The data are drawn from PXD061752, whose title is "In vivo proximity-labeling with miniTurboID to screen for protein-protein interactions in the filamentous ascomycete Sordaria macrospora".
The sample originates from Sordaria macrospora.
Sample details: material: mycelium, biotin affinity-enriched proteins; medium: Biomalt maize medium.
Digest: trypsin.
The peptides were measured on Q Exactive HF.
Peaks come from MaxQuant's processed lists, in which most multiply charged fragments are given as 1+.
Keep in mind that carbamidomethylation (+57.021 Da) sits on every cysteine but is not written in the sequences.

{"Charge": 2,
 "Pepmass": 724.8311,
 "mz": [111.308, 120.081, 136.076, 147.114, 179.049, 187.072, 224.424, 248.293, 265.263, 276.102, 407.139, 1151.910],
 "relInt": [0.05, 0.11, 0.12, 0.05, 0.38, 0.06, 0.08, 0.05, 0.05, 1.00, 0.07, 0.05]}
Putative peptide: GEGSWEILGIMPC
Confidence: 90%
Formula: C63H97N15O20S2; Calculated mass: 1447.6476 Da; Mass error: +0.1 ppm; Bond coverage: 4 of 12; Observed mass: 1447.648 Da
Explained peaks: 179.049 y1 | 187.072 b2 | 276.102 y2 | 407.139 y3